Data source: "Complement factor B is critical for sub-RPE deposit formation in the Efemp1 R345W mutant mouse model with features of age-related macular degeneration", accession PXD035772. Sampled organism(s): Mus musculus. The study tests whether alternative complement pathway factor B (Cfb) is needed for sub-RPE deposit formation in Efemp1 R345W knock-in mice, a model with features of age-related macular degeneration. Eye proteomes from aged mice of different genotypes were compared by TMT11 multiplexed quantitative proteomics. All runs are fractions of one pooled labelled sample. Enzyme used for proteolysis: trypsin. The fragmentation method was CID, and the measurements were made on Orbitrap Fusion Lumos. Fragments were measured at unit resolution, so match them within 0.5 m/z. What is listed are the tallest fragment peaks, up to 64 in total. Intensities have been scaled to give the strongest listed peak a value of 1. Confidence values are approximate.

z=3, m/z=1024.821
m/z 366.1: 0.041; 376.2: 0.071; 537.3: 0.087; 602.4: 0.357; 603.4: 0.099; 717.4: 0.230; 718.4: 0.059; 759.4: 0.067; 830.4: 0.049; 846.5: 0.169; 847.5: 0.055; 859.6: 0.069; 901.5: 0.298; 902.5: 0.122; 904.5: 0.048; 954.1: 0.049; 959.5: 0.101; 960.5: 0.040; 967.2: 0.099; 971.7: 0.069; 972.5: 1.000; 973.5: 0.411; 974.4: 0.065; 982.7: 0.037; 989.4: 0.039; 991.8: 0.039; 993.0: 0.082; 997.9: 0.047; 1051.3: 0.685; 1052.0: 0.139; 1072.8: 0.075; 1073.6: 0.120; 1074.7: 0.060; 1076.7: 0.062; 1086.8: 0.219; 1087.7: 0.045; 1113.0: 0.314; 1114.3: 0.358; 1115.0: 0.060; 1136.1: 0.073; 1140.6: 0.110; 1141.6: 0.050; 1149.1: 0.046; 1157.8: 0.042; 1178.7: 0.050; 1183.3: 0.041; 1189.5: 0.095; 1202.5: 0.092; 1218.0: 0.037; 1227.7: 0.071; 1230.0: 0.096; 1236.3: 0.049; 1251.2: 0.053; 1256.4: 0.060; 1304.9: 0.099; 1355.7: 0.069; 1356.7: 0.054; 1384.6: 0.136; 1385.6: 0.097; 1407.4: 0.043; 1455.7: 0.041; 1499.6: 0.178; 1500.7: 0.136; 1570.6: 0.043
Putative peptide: (tmt)-EEAAEAAAPASQN(deam)GDDLENLEDPEK(tmt)
Confidence: very likely
Other candidates: (tmt)-EEAAEAAAPASQ(deam)NGDDLENLEDPEK(tmt), long shot
Formula: C122[13C]8H204N30[15N]2O53
Calculated monoisotopic mass: 3071.4461 Da
Intensity explained: 72%
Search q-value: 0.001
Protein match: C->U-editing enzyme APOBEC-2 (Apobec2, Q9WV35)
Position in protein: 5-29
Organism: Mus musculus
Measured neutral mass: 3071.441 Da
Fragment annotation, taking the likeliest candidate:
376.2 → y(1)
537.3 → y(7)^2+
602.4 → y(3)
603.4 → y(3) iso1
717.4 → y(4)
718.4 → y(4) iso1
759.4 → b(5)
830.4 → b(6)
846.5 → y(5)
847.5 → y(5) iso1
859.6 → y(13)^2+
901.5 → b(7)
902.5 → b(7) iso1
959.5 → y(6)
960.5 → y(6) iso1
967.2 → y(15)^2+
972.5 → b(8)
973.5 → b(8) iso1
1051.3 → y(17)^2+
1073.6 → y(7)
1074.7 → y(7) iso1
1086.8 → y(18)^2+
1113.0 → y(19)-18^2+
1114.3 → b(20)^2+
1140.6 → b(10)
1141.6 → b(10) iso1
1157.8 → y(20)^2+
1178.7 → b(21)^2+
1202.5 → y(8)
1236.3 → b(22)^2+
1355.7 → b(12)
1356.7 → b(12) iso1